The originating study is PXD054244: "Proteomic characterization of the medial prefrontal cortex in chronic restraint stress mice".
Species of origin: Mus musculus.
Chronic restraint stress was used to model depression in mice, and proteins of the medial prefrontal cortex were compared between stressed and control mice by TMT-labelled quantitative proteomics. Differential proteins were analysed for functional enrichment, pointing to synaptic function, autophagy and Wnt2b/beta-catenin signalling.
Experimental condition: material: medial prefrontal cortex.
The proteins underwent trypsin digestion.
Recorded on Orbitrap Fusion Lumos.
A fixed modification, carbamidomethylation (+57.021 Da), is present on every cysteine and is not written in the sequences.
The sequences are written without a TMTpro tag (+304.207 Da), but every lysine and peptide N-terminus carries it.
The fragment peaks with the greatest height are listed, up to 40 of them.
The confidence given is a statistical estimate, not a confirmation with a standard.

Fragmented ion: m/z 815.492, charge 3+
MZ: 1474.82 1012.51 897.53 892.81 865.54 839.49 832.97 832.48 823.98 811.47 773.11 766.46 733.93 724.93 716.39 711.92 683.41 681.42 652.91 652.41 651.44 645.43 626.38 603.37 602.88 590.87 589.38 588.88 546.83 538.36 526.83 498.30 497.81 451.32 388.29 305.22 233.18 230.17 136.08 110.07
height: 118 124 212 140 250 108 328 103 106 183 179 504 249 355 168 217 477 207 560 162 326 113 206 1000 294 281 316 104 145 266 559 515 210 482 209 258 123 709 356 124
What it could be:
* KLSDQANTLVDLSK [0.99]
PTMs: only the fixed ones; Formula: C89[13C]21H189N21[15N]6O33; Theoretical neutral mass: 2443.4468 Da; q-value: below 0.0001
Fragment assignments:
| m/z | ion |
|---|---|
| 451.32 | y1 |
| 538.36 | y2 |
| 651.44 | y3 |
| 766.46 | y4 |
| 865.54 | y5 |
| 526.83 | b4++ |
| 590.87 | b5++ |
| 626.38 | b6++ |
| 683.41 | b7++ |
| 733.93 | b8++ |
| 897.53 | b11++ |
| 724.93 | b8-H2O++ |
| 305.22 | tag ion |